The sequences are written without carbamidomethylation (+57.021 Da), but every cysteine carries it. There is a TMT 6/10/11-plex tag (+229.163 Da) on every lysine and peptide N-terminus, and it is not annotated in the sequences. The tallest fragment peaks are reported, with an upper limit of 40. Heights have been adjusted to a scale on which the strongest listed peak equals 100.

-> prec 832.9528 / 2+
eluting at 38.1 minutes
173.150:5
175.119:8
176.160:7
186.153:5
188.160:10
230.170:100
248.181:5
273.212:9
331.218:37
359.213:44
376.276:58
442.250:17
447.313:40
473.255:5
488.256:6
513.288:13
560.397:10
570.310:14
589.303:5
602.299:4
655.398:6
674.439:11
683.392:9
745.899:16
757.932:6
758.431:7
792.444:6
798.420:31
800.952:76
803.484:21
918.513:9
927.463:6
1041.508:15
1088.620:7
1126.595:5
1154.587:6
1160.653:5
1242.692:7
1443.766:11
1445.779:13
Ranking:
1. EM[Oxidation]AGLDENIAK: confident
Modifications: oxidation on M2 | Theoretical neutral mass: 1663.8857 Da | Precursor mass error: +3.2 ppm | Bonds covered: 8 of 10 | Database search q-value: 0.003 | Observed mass: 1663.891 Da | Termini: one end was not made by the enzyme | Order not fixed by the main ion series: M2-A3, G4-L5
Identified fragments:
376.28,y1
447.31,y2
560.40,y3
674.44,y4
803.48,y5
918.51,y6
1088.62,y8
359.21,b1
1242.69,y10-CH4SO
442.25,b2-CH4SO
513.29,b3-CH4SO
570.31,b4-CH4SO
683.39,b5-CH4SO
798.42,b6-CH4SO
927.46,b7-CH4SO
1041.51,b8-CH4SO
1154.59,b9-CH4SO
331.22,a1
800.95,precursor-CH4SO++
230.17,cleaved tag

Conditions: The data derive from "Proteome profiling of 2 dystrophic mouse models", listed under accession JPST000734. The sample derives from Mus musculus. The digest was prepared with trypsin. Spectra from Q Exactive, fragmentation method HCD.